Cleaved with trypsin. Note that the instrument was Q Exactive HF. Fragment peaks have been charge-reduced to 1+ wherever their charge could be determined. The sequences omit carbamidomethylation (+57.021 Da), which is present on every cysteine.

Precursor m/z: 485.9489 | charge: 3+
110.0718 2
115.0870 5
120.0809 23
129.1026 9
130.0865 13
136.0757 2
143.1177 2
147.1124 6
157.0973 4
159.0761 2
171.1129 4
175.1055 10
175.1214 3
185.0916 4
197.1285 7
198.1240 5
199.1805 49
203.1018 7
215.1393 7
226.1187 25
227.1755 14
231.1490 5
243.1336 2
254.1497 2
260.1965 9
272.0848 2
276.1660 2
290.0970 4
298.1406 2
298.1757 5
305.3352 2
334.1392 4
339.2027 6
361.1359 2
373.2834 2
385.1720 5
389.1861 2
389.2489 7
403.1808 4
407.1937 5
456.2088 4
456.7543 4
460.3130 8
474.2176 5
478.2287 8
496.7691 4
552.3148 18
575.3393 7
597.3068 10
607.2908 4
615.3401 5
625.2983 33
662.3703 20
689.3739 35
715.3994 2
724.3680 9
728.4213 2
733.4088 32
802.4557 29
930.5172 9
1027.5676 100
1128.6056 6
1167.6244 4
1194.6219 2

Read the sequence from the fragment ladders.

The precursor at m/z 485.9489 with charge 3+ has a neutral mass of 1454.825 Da.

Reading the y ions from the C-terminus, with water plus a proton (19.018) as the start:
y1 175.1214: +156.1036 = R
y2 276.1660: +101.0446 = T
y3 389.2489: +113.0829 = L/I
y4 552.3148: +163.0659 = Y
y5 689.3739: +137.0591 = H
y6 802.4557: +113.0818 = L/I
y7 930.5172: +128.0615 = Q
y8 1027.5676: +97.0504 = P
y9 1128.6056: +101.0380 = T
Whole peptide (MH+) minus the last y ion: 327.23 = residues not identified by this step

Sequence with mass gaps: [gap 327.23]TPQLHYLTR. Mass does not tell L from I, so L stands for either.

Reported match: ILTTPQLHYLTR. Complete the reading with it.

327.23 Da is ILT, whose residues add up to 327.216.
Peptide mass: 1454.825 Da (calculated).

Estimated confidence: firm
Marked peaks: y1 175.1214, y2 276.1660, y3 389.2489, y4 552.3148, y5 689.3739, y6 802.4557, y7 930.5172, y8 1027.5676, y9 1128.6056, y10++ 615.3401, b2 227.1755, y7-H2O++ 456.7543, a2 199.1805, prec++ 728.4213, int. TT-H2O 185.0916, int. LT-H2O 197.1285, int. PQ-CO 198.1240, int. TT 203.1018, int. LT 215.1393, int. PQ 226.1187, int. PQL 339.2027, immonium H 110.0718, immonium Y 136.0757